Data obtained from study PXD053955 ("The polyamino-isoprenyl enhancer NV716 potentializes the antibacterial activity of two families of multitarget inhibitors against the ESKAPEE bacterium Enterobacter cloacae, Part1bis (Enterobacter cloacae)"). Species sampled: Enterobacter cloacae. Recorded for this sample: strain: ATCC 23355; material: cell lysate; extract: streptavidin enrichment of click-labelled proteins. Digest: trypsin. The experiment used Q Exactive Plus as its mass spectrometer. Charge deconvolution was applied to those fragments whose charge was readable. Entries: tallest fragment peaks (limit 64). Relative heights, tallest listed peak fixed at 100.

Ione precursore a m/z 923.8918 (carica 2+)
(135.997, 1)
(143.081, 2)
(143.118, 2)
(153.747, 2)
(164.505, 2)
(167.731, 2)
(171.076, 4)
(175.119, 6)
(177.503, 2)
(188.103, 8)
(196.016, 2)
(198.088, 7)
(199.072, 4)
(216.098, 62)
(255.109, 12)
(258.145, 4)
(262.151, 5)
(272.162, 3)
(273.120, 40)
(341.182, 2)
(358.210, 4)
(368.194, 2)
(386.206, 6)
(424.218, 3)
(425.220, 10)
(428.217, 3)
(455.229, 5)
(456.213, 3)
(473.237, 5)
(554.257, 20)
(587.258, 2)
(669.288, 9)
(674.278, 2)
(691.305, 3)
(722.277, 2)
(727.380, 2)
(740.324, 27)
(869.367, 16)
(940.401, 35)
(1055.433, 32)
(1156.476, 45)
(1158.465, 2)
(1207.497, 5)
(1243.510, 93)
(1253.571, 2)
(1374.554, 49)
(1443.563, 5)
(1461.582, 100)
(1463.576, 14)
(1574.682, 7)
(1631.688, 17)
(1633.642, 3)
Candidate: NTGLSMSTDAEADEYSR, 99%
Modified residues: none; Theoretical neutral mass: 1845.7687 Da; Mass error: +0.2 ppm; Intensity explained: 92%; Cleavages seen: 15 of 16; Protein: PF03932 family protein CutC (cutC, A0A0M9I6K0); Residues: 223-239; Species: Enterobacter cloacae; Neutral mass: 1845.769 Da
Labelled peaks:
175.12 → y1
188.10 → a2
198.09 → b2-H2O
199.07 → b2-NH3
216.10 → b2
255.11 → b3-H2O
258.15 → internal GLS
262.15 → y2
272.16 → internal TGL
273.12 → b3
358.21 → a4
368.19 → b4-H2O
386.21 → b4
425.22 → y3
455.23 → b5-H2O
456.21 → b5-NH3
473.24 → b5
554.26 → y4
587.26 → b6-NH3
669.29 → y5
674.28 → b7-NH3
691.31 → b7
740.32 → y6
869.37 → y7
940.40 → y8
1055.43 → y9
1156.48 → y10
1243.51 → y11
1374.55 → y12
1443.56 → y13-H2O
1461.58 → y13
1574.68 → y14
1631.69 → y15